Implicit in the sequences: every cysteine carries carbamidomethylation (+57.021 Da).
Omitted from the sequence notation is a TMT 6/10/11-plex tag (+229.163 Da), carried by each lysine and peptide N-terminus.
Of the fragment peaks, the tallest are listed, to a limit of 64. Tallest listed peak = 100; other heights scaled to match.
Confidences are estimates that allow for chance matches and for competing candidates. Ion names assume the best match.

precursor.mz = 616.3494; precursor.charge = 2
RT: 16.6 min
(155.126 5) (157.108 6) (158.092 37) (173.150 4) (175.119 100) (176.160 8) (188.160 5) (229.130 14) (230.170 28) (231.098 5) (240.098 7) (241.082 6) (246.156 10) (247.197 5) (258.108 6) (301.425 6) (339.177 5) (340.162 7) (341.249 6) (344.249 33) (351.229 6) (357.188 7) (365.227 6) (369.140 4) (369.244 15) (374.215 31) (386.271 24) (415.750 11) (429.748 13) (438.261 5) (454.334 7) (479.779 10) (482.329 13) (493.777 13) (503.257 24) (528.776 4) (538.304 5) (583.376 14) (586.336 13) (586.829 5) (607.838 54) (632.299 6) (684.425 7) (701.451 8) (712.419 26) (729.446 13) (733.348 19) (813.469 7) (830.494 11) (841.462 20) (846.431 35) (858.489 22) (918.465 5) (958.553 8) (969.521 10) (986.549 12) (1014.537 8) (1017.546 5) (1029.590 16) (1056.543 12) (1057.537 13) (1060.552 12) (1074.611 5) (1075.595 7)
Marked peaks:
| m/z | ion |
|---|---|
| 175.119 | y(1) |
| 246.156 | y(2) |
| 374.215 | y(3) |
| 503.257 | y(4) |
| 632.299 | y(5) |
| 733.348 | y(6) |
| 846.431 | y(7) |
| 386.271 | b(1) |
| 729.446 | b(4) |
| 365.227 | b(4) 2+ |
| 858.489 | b(5) |
| 429.748 | b(5) 2+ |
| 986.549 | b(6) |
| 493.777 | b(6) 2+ |
| 157.108 | y(1)-H2O |
| 158.092 | y(1)-NH3 |
| 229.130 | y(2)-NH3 |
| 357.188 | y(3)-NH3 |
| 482.329 | b(2)-NH3 |
| 583.376 | b(3)-NH3 |
| 712.419 | b(4)-NH3 |
| 841.462 | b(5)-NH3 |
| 969.521 | b(6)-NH3 |
| 701.451 | a(4) |
| 830.494 | a(5) |
| 958.553 | a(6) |
| 607.838 | prec-NH3 2+ |
| 231.098 | int(TE) |
| 240.098 | int(EQ-H2O) |
| 258.108 | int(EQ) |
| 230.170 | intact tag |
Peptide candidates:
#1 RITEEQAR 0.55
#2 RLTEEQAR 0.40
Mass alone cannot separate the I and L versions.

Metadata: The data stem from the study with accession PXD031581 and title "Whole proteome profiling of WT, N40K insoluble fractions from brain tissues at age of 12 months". Sample from Mus musculus. Cleaved with trypsin. Which instrument and fragmentation? Q Exactive HF and HCD.